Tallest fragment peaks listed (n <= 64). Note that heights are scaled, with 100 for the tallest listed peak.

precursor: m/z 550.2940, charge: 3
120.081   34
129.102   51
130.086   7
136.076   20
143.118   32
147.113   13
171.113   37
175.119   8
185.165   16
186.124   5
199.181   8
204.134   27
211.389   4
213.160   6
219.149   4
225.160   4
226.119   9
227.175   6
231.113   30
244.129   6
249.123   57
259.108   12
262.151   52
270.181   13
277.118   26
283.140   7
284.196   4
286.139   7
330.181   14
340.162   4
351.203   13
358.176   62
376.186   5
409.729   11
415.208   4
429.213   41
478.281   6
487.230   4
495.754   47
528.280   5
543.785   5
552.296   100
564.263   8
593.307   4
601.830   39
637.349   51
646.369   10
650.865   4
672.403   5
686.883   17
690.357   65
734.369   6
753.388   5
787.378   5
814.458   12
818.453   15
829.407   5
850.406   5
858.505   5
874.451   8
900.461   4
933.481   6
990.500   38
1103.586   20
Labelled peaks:
120.081 imm. F
129.102 y1-H2O
130.086 y1-NH3
143.118 int. VA-CO
147.113 y1
171.113 int. VA
185.165 int. VL-CO
186.124 y2-H2O
204.134 y2
213.160 int. VL
244.129 int. DK
249.123 a2
259.108 b2-H2O
270.181 int. VAV
277.118 b2
284.196 int. AVL
286.139 int. LGD
340.162 int. PNQ
351.203 y3
358.176 b3-H2O
376.186 b3
409.729 y7++
429.213 b4-H2O
487.230 int. PNQF
495.754 y9++
528.280 b5-H2O
543.785 y10-NH3++
552.296 y10++
593.307 y5
601.830 y11++
637.349 y12++
686.883 y13++
690.357 y6
818.453 y7
933.481 y8
990.500 y9
1103.586 y10
Matches: {"EFVAVLGDKPNQFGK": "99%"}
Modified residues: none | Elemental formula: C76H117N19O22 | Monoisotopic mass: 1647.8621 Da | Precursor error: -1.1 ppm | Explained intensity: 78% | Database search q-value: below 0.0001 | Protein: Malate synthase (aceB, Q0K9K7) | Species: Cupriavidus necator | Order not shown by the fragments: E1-F2, N11-Q12

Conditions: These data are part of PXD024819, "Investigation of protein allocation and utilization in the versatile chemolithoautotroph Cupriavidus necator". Taxon: Cupriavidus necator H16. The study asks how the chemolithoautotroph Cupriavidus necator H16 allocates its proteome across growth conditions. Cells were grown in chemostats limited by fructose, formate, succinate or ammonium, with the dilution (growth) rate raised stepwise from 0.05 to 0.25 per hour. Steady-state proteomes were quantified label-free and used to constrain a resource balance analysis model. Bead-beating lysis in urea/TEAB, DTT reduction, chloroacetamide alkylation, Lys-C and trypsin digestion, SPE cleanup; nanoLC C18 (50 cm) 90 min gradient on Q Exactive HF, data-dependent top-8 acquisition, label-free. The digesting enzyme was trypsin. How were the spectra acquired? On Q Exactive HF, using HCD.